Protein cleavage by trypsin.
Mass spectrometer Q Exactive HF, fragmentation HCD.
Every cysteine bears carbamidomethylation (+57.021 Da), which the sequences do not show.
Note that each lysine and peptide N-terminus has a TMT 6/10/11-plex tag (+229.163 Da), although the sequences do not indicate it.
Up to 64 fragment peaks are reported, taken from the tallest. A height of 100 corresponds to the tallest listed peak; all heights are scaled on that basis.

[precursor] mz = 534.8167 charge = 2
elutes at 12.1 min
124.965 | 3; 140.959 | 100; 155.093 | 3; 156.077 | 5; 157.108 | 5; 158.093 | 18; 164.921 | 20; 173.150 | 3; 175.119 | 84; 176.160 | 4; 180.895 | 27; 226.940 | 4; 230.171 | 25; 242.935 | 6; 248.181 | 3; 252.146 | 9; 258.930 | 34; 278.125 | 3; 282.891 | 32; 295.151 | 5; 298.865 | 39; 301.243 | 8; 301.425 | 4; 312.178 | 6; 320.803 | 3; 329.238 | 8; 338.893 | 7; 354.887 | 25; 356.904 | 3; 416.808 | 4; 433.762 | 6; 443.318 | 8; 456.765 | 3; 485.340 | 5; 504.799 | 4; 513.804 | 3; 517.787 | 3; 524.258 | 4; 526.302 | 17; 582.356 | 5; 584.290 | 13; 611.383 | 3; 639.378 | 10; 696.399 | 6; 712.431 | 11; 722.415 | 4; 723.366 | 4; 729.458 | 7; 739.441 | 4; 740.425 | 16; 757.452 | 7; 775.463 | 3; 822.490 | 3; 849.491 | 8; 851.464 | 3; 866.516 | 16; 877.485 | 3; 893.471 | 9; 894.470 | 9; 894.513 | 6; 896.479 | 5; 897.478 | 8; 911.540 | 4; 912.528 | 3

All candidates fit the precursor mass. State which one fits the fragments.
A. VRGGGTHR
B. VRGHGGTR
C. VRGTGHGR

Option A.

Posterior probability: 95%
What each peak is:
157.108	y1-H2O+
158.093	y1-NH3+
175.119	y1+
230.171	tag ion
295.151	y2-NH3+
301.243	a1+
312.178	y2+
329.238	b1+
485.340	b2+
526.302	prec-NH3++
582.356	b4-NH3+
584.290	y6+
639.378	b5-NH3+
723.366	y7-NH3+
729.458	a6+
739.441	b6-H2O+
740.425	b6-NH3+
757.452	b6+
866.516	a7+
877.485	b7-NH3+
894.513	b7+